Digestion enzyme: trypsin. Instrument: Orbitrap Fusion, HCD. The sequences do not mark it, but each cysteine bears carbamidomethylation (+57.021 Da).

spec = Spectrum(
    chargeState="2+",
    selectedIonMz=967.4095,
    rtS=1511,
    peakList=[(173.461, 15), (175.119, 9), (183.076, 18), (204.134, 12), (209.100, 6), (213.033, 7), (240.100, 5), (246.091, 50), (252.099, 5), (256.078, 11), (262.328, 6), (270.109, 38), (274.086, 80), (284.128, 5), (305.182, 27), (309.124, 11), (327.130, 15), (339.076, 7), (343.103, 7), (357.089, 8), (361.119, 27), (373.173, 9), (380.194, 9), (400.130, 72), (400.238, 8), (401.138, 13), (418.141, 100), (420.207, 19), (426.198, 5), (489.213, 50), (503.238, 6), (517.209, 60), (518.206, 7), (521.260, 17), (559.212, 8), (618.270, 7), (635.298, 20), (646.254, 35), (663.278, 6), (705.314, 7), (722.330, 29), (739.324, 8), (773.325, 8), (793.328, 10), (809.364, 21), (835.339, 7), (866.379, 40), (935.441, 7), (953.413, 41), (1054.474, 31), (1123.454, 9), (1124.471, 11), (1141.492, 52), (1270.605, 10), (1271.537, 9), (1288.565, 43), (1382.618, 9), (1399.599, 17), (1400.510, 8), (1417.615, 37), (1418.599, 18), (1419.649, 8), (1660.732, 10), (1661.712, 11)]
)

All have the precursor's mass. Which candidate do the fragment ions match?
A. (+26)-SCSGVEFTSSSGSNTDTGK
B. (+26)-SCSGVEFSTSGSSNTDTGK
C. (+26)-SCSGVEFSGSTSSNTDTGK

Answer: B ((+26)-SCSGVEFSTSGSSNTDTGK).

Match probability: 90%
Fragment annotation: y2 204.134 | a2 246.091 | b2-18 256.078 | b2 274.086 | y3 305.182 | b3-18 343.103 | b3 361.119 | int SGVE 373.173 | b4-18 400.130 | b4 418.141 | y4 420.207 | a5 489.213 | y5-18 503.238 | b5 517.209 | y5 521.260 | y6-17 618.270 | y6 635.298 | b6 646.254 | y7-17 705.314 | y7 722.330 | b7 793.328 | y8 809.364 | y9 866.379 | y10 953.413 | y11 1054.474 | y12-17 1124.471 | y12 1141.492 | y13-17 1271.537 | y13 1288.565 | y14-18 1399.599 | y14 1417.615 | y17 1660.732